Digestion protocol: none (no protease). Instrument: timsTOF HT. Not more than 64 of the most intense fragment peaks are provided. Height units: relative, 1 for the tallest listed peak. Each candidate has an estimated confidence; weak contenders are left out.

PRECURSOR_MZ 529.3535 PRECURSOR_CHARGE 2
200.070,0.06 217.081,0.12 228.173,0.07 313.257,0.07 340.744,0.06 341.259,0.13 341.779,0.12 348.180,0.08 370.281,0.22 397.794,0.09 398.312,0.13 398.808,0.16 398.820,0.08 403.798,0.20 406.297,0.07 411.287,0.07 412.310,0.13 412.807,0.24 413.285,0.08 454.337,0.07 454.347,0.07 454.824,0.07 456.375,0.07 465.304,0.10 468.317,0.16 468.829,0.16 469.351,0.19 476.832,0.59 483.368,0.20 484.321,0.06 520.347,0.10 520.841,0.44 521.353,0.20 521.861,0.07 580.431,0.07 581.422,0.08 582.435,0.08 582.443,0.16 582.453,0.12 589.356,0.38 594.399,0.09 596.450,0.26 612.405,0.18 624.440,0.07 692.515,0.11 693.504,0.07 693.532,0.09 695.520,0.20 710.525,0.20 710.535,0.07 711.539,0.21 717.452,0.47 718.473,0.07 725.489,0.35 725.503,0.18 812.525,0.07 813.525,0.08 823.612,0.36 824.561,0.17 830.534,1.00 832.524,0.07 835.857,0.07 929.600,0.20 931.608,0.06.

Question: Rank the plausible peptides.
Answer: KVIKKILES - confident, 99%

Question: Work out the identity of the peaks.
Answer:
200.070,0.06[n/a] 217.081,0.12[y2-H2O] 228.173,0.07[b2] 313.257,0.07[a3] 340.744,0.06[n/a] 341.259,0.13[b3] 341.779,0.12[n/a] 348.180,0.08[y3] 370.281,0.22[internal IKK] 397.794,0.09[n/a] 398.312,0.13[n/a] 398.808,0.16[n/a] 398.820,0.08[n/a] 403.798,0.20[b7-NH3^2] 406.297,0.07[n/a] 411.287,0.07[n/a] 412.310,0.13[b7^2] 412.807,0.24[n/a] 413.285,0.08[n/a] 454.337,0.07[n/a] 454.347,0.07[n/a] 454.824,0.07[n/a] 456.375,0.07[n/a] 465.304,0.10[y8^2] 468.317,0.16[b8-NH3^2] 468.829,0.16[n/a] 469.351,0.19[b4] 476.832,0.59[b8^2] 483.368,0.20[internal IKKI] 484.321,0.06[n/a] 520.347,0.10[precursor-H2O^2] 520.841,0.44[precursor-NH3^2] 521.353,0.20[n/a] 521.861,0.07[n/a] 580.431,0.07[n/a] 581.422,0.08[n/a] 582.435,0.08[n/a] 582.443,0.16[n/a] 582.453,0.12[n/a] 589.356,0.38[y5] 594.399,0.09[n/a] 596.450,0.26[n/a] 612.405,0.18[n/a] 624.440,0.07[n/a] 692.515,0.11[b6-H2O] 693.504,0.07[b6-NH3] 693.532,0.09[n/a] 695.520,0.20[n/a] 710.525,0.20[b6] 710.535,0.07[n/a] 711.539,0.21[n/a] 717.452,0.47[y6] 718.473,0.07[n/a] 725.489,0.35[n/a] 725.503,0.18[n/a] 812.525,0.07[y7-H2O] 813.525,0.08[y7-H2O M+1] 823.612,0.36[b7] 824.561,0.17[n/a] 830.534,1.00[y7] 832.524,0.07[n/a] 835.857,0.07[n/a] 929.600,0.20[y8] 931.608,0.06[n/a].

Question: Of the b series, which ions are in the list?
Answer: b2, b3, b4, b6, b7 and b8.

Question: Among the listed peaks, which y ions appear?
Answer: y3, y5, y6, y7 and y8.

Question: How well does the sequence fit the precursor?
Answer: The calculated value is m/z 529.3526, and the resulting error is +1.7 ppm.